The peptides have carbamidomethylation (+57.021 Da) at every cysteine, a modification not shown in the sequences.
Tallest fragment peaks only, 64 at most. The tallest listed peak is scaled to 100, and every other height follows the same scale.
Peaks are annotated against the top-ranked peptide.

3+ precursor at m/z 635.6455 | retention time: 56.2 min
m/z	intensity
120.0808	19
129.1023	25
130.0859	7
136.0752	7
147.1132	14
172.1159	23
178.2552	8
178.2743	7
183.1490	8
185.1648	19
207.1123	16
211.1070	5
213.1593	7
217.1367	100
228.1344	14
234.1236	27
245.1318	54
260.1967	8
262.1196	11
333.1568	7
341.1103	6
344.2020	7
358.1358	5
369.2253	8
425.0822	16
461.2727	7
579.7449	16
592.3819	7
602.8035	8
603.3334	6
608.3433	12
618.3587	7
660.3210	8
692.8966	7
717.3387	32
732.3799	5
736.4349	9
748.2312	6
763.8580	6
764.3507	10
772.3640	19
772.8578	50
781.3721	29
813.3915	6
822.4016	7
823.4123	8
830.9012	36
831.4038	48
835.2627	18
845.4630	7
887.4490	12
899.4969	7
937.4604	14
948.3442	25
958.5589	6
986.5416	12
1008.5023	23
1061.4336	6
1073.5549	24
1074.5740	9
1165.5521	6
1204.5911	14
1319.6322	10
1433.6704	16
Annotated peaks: 120.08 imm F; 129.10 y1-H2O; 130.09 y1-NH3; 136.08 imm Y; 147.11 y1; 185.16 int. LV-CO; 213.16 int. LV; 217.14 a2; 228.13 int. VQ; 234.12 int. FN-CO; 245.13 b2; 260.20 y2; 262.12 int. FN; 344.20 b3; 358.14 int. QND; 461.27 y4; 602.80 y10²⁺; 608.34 y5; 660.32 y11²⁺; 717.34 y12²⁺; 736.43 y6; 772.36 y13-H2O²⁺; 772.86 y13-NH3²⁺; 781.37 y13²⁺; 822.40 y14-NH3²⁺; 830.90 y14²⁺; 831.40 y14²⁺ iso1; 887.45 y15²⁺; 899.50 y7; 986.54 y8; 1073.55 y9; 1204.59 y10; 1319.63 y11; 1433.67 y12
Candidates, best first:
1. MLVQNDMSSYKFNSLK, probability 0.99
PTMs: none | Chemical formula: C83H133N21O26S2 | Precursor mass error: -1.3 ppm | Matched intensity: 69% | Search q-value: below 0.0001 | Organism: Mus musculus | Neutral mass: 1903.915 Da | Residues the ladder does not order: N13-S14

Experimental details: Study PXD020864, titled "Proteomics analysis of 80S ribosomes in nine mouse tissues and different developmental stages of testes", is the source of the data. The sample was prepared from Mus musculus. Sample details: material: kidney; time: adult; extract: 80S ribosome (monosome) proteins. Enzyme used for proteolysis: trypsin. MS2 spectra: HCD, acquired on Orbitrap Fusion Lumos.